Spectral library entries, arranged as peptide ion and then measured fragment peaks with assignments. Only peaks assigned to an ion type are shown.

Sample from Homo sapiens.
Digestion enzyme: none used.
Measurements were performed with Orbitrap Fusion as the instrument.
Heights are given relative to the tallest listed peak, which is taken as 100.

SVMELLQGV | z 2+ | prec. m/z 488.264
84.0442 17 Imm-E-H2O
86.0962 100 Imm-L/I
101.0707 19 Imm-Q
104.0526 19 Imm-M
118.0859 53 y1
159.1127 98 a2
175.1076 93 y2
187.1078 47 b2
285.1562 22 y3-H2O
303.1668 19 y3
318.1467 17 b3
374.1743 27 int MEL
429.1766 30 b4-H2O
447.1910 42 b4
529.3385 17 y5
542.2662 29 b5-H2O
560.2766 47 b5
673.3586 18 b6
789.4222 31 y7
801.4176 59 b7
Estimated confidence: 0.99

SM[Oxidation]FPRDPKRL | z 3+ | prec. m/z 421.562
120.0809 2 Imm-F
171.0764 2 b2-CH4SO
235.0751 1 b2
288.2035 1 y2
369.1883 2 int PRD
416.2986 8 y3
513.3513 39 y4
516.2572 5 int FPRD
686.3259 9 b6-CH4SO
750.3239 24 b6
864.5102 1 y7-NH3
881.5326 6 y7
1011.5758 1 y8-NH3
1028.6008 17 y8
1111.6393 2 y9-CH4SO
1175.6378 2 y9
1262.6700 100 p
Estimated confidence: 0.99